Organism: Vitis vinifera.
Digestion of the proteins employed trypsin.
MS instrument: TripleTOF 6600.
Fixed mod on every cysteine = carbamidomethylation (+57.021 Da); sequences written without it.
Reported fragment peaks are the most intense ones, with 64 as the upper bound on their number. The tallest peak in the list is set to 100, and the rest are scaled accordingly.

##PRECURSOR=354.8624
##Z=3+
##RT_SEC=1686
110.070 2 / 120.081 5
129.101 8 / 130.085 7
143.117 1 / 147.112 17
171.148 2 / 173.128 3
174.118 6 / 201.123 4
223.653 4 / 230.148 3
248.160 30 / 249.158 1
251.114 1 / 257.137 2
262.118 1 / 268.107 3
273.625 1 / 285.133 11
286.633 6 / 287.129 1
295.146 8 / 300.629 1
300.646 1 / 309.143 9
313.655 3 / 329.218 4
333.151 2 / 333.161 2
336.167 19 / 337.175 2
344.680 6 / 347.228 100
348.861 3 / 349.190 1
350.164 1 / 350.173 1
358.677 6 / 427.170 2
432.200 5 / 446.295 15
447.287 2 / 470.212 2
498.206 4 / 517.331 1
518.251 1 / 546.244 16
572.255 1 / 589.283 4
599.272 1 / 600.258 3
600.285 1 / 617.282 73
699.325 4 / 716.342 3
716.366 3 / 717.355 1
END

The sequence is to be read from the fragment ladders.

Precursor (3+) at m/z 354.8624: neutral mass 1061.565 Da.

Stepping through the y ions from the C-terminus, beginning from water plus a proton (19.018):
y1 147.112: +128.094 = K
y2 248.160: +101.048 = T
y3 347.228: +99.068 = V
y4 446.295: +99.067 = V
y5 517.331: +71.036 = A
Last y ion to whole peptide (MH+): 545.24 = a gap, not read here

Reading the b ions from the N-terminus, with a proton (1.007) as the start:
b2 285.133: +284.126 = a gap that could be F + H
b3 432.200: +147.067 = F
b4 546.244: +114.044 = N
b5 617.282: +71.038 = A
b6 716.342: +99.060 = V
Last b ion to whole peptide (MH+, less water): 328.22 = a gap, not read here

From these steps alone: [284.126]FNAVVTK.

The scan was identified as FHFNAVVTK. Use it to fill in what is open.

FH accounts for the 284.126 gap (calc. 284.127).
The whole peptide comes to 1061.566 Da, against 1061.565 measured.

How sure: firm, 99%
Fragment ions: [(110.070, "immonium H"), (120.081, "immonium F"), (129.101, "y1-H2O"), (130.085, "y1-NH3"), (147.112, "y1"), (173.128, "VT-CO internal"), (174.118, "y3^2+"), (201.123, "VT internal"), (223.653, "y4^2+"), (230.148, "y2-H2O"), (248.160, "y2"), (257.137, "a2"), (262.118, "FN internal"), (273.625, "b4^2+"), (285.133, "b2"), (300.629, "b5-NH3^2+"), (309.143, "b5^2+"), (329.218, "y3-H2O"), (333.151, "FNA internal"), (347.228, "y3"), (348.861, "p-H2O^3+"), (349.190, "p-NH3^3+"), (350.164, "b6-NH3^2+"), (358.677, "b6^2+"), (432.200, "b3"), (446.295, "y4"), (470.212, "HFNA internal"), (517.331, "y5"), (518.251, "a4"), (546.244, "b4"), (589.283, "a5"), (599.272, "b5-H2O"), (600.258, "b5-NH3"), (617.282, "b5"), (699.325, "b6-NH3"), (716.342, "b6"), (717.355, "b6 isotope")]